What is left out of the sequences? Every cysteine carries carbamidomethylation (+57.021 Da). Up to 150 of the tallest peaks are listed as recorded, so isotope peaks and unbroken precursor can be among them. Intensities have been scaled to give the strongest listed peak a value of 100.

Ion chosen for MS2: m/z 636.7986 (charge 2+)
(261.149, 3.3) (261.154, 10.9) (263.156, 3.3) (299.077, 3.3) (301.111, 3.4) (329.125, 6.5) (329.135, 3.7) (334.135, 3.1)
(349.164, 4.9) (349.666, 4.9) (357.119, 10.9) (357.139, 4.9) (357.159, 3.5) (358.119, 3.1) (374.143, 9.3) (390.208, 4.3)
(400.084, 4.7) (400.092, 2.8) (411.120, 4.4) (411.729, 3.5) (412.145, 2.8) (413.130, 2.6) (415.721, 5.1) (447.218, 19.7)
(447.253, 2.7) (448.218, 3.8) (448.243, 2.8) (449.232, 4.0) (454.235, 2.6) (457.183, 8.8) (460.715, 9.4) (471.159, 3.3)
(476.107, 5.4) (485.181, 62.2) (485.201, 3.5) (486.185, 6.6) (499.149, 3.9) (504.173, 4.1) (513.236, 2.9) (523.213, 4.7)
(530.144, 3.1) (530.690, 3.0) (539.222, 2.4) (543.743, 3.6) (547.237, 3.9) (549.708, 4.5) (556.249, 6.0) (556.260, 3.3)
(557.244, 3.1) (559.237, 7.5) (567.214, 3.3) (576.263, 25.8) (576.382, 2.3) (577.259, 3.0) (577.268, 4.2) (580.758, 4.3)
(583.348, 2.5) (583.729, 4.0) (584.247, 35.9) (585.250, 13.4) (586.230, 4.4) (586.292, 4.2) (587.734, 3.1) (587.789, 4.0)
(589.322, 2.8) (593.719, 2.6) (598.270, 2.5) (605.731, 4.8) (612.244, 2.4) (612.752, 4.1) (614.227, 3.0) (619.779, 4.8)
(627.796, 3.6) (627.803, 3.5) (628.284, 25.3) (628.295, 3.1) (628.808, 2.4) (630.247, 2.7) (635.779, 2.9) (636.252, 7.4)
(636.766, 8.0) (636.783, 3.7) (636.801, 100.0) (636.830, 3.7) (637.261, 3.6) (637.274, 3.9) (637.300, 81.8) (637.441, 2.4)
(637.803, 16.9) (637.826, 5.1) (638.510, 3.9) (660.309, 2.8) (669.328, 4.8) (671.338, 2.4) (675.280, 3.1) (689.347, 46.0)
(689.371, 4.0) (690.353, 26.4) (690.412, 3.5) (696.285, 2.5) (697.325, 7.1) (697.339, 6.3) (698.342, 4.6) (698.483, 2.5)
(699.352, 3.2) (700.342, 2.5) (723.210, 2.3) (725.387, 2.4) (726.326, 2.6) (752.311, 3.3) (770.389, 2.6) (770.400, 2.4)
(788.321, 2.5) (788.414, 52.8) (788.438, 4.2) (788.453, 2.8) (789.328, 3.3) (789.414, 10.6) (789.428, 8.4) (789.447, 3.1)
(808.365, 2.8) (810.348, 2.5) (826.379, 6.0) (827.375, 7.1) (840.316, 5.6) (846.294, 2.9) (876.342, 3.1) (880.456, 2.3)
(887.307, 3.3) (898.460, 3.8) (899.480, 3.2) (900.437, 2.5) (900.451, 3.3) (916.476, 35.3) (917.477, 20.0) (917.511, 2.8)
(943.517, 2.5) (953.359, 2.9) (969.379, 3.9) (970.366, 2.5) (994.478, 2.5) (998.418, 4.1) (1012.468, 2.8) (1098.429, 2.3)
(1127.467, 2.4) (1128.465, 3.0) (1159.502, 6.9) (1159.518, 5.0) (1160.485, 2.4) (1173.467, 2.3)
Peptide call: LY(ph)QVLEGENK, probability 99%
Theoretical neutral mass: 1271.5799 Da; Precursor error: +2.2 ppm; Intensity explained: 52%; Bond coverage: 7 of 9; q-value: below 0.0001; Protein match: HAUS augmin-like complex subunit 3 (HAUS3, Q68CZ6); Position in protein: 451-460; Organism: Homo sapiens; Order not shown by the fragments: G7-E8, N9-K10
Assignments:
y2: 261.15
a2: 329.13
b2: 357.12
b2 iso1: 358.12
y4: 447.22
y4 iso1: 448.22
a3: 457.18
b3: 485.18
b3 iso1: 486.19
a4: 556.25
y5-NH3: 559.24
b4-NH3: 567.21
y5: 576.26
y5 iso1: 577.27
b4: 584.25
b4 iso1: 585.25
parent-H2O²⁺: 627.80
parent-NH3²⁺: 628.28
parent-H2O²⁺ iso1: 628.30
parent²⁺: 636.80
y6-H2O: 671.34
y6: 689.35
y6 iso1: 690.35
b5: 697.34
b5 iso1: 698.34
y7-H2O: 770.39
y7: 788.41
b6-H2O: 808.37
b6: 826.38
y8-H2O: 898.46
y8: 916.48
y8 iso1: 917.48
y9: 1159.50

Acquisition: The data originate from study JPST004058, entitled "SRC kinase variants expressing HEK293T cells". The sample was taken from Homo sapiens. Recorded for this sample: strain: HEK293T; material: cell lysate; extract: TiO2 phosphopeptide enrichment. Digestion: trypsin.